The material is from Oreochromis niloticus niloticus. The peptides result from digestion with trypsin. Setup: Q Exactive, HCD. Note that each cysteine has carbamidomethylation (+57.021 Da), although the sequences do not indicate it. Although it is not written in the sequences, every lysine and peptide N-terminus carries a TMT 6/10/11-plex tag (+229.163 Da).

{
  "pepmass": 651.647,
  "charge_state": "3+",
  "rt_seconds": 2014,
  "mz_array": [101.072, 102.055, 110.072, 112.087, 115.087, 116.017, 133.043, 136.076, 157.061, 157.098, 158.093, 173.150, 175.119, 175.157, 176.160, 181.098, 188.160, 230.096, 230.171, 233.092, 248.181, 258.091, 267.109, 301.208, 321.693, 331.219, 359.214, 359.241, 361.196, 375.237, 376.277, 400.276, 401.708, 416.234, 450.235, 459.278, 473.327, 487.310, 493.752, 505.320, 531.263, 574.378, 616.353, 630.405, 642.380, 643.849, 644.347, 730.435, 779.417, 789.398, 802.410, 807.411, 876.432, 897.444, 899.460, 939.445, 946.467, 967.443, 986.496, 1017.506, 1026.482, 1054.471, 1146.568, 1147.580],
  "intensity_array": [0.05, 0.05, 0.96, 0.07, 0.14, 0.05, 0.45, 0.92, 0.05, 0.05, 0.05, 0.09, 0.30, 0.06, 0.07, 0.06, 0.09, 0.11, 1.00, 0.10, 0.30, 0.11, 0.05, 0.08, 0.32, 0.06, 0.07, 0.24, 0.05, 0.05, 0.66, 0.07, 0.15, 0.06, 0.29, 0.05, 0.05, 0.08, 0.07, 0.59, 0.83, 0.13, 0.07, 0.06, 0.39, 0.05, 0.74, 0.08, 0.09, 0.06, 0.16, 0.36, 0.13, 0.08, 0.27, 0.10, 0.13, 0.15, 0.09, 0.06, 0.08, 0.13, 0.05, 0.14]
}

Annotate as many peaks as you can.
y1+ at 376.277, y2+ at 505.320, y3+ at 642.380, y3++ at 321.693, y4+ at 802.410, y4++ at 401.708, y5+ at 899.460, y5++ at 450.235, y6+ at 986.496, y6++ at 493.752, b2+ at 416.234, b3+ at 531.263, b4+ at 644.347, b5+ at 807.411, b6+ at 967.443, b7+ at 1054.471, y2-H2O+ at 487.310, b5-H2O+ at 789.398, a4+ at 616.353, a5+ at 779.417, a6+ at 939.445, a7+ at 1026.482, internal PC-CO at 230.096, internal PC at 258.091, internal HE at 267.109, immonium E at 102.055, immonium H at 110.072, immonium C(cam) at 133.043, immonium Y at 136.076, cleaved tag at 230.171

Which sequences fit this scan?
GEDIYCSPCHEK
Conf.: 99%
Alternatives: none in contention